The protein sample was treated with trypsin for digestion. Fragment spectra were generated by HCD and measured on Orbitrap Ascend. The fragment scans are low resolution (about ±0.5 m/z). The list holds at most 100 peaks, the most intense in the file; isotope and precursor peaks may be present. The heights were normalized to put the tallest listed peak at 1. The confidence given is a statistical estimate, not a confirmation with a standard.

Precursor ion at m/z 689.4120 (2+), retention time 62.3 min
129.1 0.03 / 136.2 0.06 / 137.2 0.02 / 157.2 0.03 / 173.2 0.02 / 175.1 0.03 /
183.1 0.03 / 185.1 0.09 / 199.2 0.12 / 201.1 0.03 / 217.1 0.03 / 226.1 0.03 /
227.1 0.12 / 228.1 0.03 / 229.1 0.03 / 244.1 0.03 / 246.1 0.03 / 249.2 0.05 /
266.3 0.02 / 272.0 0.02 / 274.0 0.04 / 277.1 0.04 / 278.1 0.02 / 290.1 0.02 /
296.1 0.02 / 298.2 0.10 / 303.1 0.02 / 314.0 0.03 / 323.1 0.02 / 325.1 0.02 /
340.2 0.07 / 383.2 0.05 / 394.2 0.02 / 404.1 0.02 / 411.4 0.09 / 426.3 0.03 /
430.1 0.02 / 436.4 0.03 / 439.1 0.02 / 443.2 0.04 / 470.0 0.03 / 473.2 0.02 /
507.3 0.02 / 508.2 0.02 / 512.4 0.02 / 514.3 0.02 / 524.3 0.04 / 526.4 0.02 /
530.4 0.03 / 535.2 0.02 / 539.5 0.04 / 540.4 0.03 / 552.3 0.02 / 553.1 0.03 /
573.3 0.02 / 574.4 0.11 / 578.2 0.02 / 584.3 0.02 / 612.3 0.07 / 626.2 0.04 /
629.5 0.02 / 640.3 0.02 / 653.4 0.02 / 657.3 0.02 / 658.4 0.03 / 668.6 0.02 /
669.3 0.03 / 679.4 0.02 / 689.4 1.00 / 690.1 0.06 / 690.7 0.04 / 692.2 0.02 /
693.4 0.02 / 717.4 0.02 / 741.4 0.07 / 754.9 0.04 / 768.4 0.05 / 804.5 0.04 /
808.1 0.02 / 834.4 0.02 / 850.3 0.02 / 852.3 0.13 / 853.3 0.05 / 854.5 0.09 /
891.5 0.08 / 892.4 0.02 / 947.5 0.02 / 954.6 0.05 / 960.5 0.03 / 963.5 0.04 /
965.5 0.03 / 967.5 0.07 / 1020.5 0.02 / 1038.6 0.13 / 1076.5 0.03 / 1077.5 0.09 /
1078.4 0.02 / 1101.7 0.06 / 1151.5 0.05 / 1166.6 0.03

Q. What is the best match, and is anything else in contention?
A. LLIALLESNQQK(+8.01) (secure)

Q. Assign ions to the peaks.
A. 199.2 is a2+, 227.1 is b2+, 340.2 is b3+, 411.4 is b4+ or y3+, 524.3 is b5+, 612.3 is y5+, 741.4 is y6+, 854.5 is y7+, 967.5 is y8+, 1038.6 is y9+, 1151.5 is y10+

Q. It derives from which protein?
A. Serine--tRNA ligase, mitochondrial (SARS2, Q9NP81), residues 460 to 471.

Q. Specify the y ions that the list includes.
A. y5, y6, y7, y8, y9 and y10.